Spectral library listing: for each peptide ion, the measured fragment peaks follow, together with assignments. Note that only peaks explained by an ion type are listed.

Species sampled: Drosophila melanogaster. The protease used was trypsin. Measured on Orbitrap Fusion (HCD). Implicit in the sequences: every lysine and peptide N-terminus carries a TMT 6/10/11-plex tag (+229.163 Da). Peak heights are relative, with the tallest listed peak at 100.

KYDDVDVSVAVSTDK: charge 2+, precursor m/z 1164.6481
(230.170, 100) cleaved tag / (376.275, 94) y1 / (491.302, 16) y2 / (559.433, 15) a1 / (587.428, 38) b1 / (592.350, 16) y3 /
(647.358, 5) b7²⁺ / (679.382, 42) y4 / (681.869, 6) b8-H2O²⁺ / (682.370, 8) b8-H2O²⁺ 13C / (690.874, 8) b8²⁺ / (691.375, 10) b8²⁺ 13C /
(722.496, 7) a2 / (731.403, 4) b9-H2O²⁺ / (740.408, 4) b9²⁺ / (740.910, 4) b9²⁺ 13C / (750.491, 9) b2 / (775.927, 4) b10²⁺ /
(776.428, 6) b10²⁺ 13C / (778.451, 18) y5 / (849.488, 23) y6 / (865.518, 45) b3 / (948.556, 7) y7 / (980.545, 62) b4 /
(1035.588, 14) y8 / (1079.613, 8) b5 / (1134.656, 15) y9 / (1155.645, 3) precursor-H2O²⁺ / (1156.144, 9) precursor-NH3²⁺ / (1194.640, 52) b6 /
(1249.683, 5) y10 / (1293.709, 11) b7 / (1348.752, 8) y11 / (1349.754, 8) y11 13C / (1362.730, 6) b8-H2O / (1380.740, 10) b8 /
(1461.798, 3) b9-H2O / (1462.802, 4) b9-H2O 13C / (1463.782, 5) y12 / (1464.782, 6) y12 13C / (1479.809, 7) b9 / (1480.812, 8) b9 13C /
(1550.846, 10) b10 / (1551.849, 12) b10 13C / (1649.914, 5) b11 / (1650.918, 6) b11 13C / (1953.021, 4) b14 / (1954.022, 5) b14 13C
Est. probability: 0.99

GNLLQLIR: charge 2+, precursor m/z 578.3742
(157.109, 2) y1-H2O / (158.093, 12) y1-NH3 / (175.119, 90) y1 / (199.181, 9) internal-LL-CO / (214.156, 3) internal-LQ-CO / (227.176, 5) internal-LL /
(230.171, 32) cleaved tag / (242.151, 10) internal-LQ / (259.197, 4) a1 / (271.177, 21) y2-NH3 / (287.192, 11) b1 / (288.204, 9) y2 /
(355.235, 7) internal-LLQ / (373.241, 6) a2 / (384.262, 9) y3-NH3 / (401.236, 25) b2 / (401.288, 7) y3 / (486.325, 18) a3 /
(512.321, 4) y4-NH3 / (514.320, 80) b3 / (529.347, 8) y4 / (569.372, 5) precursor-H2O²⁺ / (569.864, 13) precursor-NH3²⁺ / (599.410, 8) a4 /
(627.405, 71) b4 / (642.432, 12) y5 / (727.469, 10) a5 / (755.464, 100) b5 / (755.513, 7) y6 / (840.554, 7) a6 /
(851.521, 4) b6-NH3 / (852.533, 4) y7-NH3 / (868.549, 42) b6 / (953.639, 2) a7 / (981.634, 7) b7
Est. probability: 0.99

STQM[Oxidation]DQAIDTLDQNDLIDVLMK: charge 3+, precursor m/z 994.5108
(230.170, 96) cleaved tag / (312.155, 15) internal-IDT-H2O / (317.202, 4) b1 / (330.166, 18) internal-IDT / (376.275, 100) y1 / (418.249, 4) b2 /
(443.249, 13) internal-IDTL / (507.316, 22) y2 / (546.307, 9) b3 / (620.400, 24) y3 / (719.468, 11) y4 / (808.369, 4) b5 /
(834.496, 20) y5 / (936.427, 9) b6 / (943.466, 11) b7-CH4SO / (947.577, 15) y6 / (1007.465, 17) b7 / (1120.550, 14) b8 /
(1235.567, 9) b9 / (1336.616, 4) b10
Est. probability: 0.99

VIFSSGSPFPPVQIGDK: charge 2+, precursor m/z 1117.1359
(217.134, 6) internal-PF-CO / (230.170, 100) cleaved tag / (245.128, 6) internal-PF / (294.181, 11) internal-PPV / (301.244, 41) a1 / (325.187, 5) internal-PVQ /
(329.239, 85) b1 / (376.276, 76) y1 / (414.328, 11) a2 / (422.240, 29) internal-PPVQ / (442.323, 64) b2 / (491.303, 10) y2 /
(535.324, 13) internal-PPVQI / (541.824, 15) y8²⁺ / (548.324, 45) y3 / (561.396, 9) a3 / (589.391, 38) b3 / (648.429, 6) a4 /
(658.413, 4) b4-H2O / (661.409, 29) y4 / (666.361, 3) internal-PFPPVQ / (676.423, 26) b4 / (735.461, 6) a5 / (745.445, 7) b5-H2O /
(763.456, 16) b5 / (771.457, 5) y5-H2O / (772.438, 9) y5-NH3 / (789.467, 21) y5 / (792.483, 2) a6 / (802.467, 5) b6-H2O /
(820.477, 25) b6 / (879.514, 23) a7 / (888.537, 5) y6 / (889.498, 15) b7-H2O / (907.509, 52) b7 / (985.589, 20) y7 /
(1004.563, 3) b8 / (1064.631, 4) y8-H2O / (1065.622, 6) y8-NH3 / (1082.641, 84) y8 / (1123.635, 18) a9 / (1151.630, 31) b9 /
(1229.710, 4) y9 / (1326.763, 11) y10 / (1327.765, 13) y10 13C
Est. probability: 0.99

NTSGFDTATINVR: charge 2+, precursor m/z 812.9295
(120.081, 5) Imm-F / (158.093, 7) y1-NH3 / (175.119, 45) y1 / (186.124, 10) internal-NV-CO / (214.119, 7) internal-NV / (228.135, 5) internal-IN /
(230.171, 60) cleaved tag / (257.161, 9) y2-NH3 / (274.188, 11) y2 / (316.219, 19) a1 / (329.182, 6) internal-TIN / (344.214, 46) b1 /
(371.204, 20) y3-NH3 / (388.231, 11) y3 / (417.267, 18) a2 / (445.262, 23) b2 / (501.315, 9) y4 / (504.299, 6) a3 /
(532.294, 17) b3 / (589.316, 22) b4 / (602.364, 7) y5 / (673.401, 11) y6 / (708.390, 10) a5 / (736.385, 18) b5 /
(774.449, 100) y7 / (803.926, 14) precursor-H2O²⁺ / (804.421, 22) precursor-NH3²⁺ / (851.412, 63) b6 / (889.477, 10) y8 / (934.450, 6) b7-H2O /
(952.461, 17) b7 / (1023.498, 18) b8 / (1036.546, 5) y9 / (1093.567, 14) y10 / (1106.535, 17) b9-H2O / (1124.545, 17) b9 /
(1180.599, 17) y11 / (1237.626, 6) b10 / (1281.647, 14) y12 / (1351.673, 6) b11
Est. probability: 0.99

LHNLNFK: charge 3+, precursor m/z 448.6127
(120.081, 9) Imm-F / (200.140, 7) internal-NL-CO / (228.134, 5) internal-NL / (230.170, 84) cleaved tag / (240.660, 51) b2²⁺ / (252.109, 4) internal-HN /
(297.682, 70) b3²⁺ / (315.259, 24) a1 / (343.254, 72) b1 / (354.224, 4) b4²⁺ / (376.276, 92) y1 / (402.732, 4) b5-NH3²⁺ /
(452.319, 19) a2 / (480.313, 100) b2 / (505.334, 4) y2-H2O / (523.345, 45) y2 / (566.362, 8) a3 / (594.357, 32) b3 /
(620.361, 17) y3-NH3 / (637.388, 41) y3 / (750.472, 6) y4
Est. probability: 0.99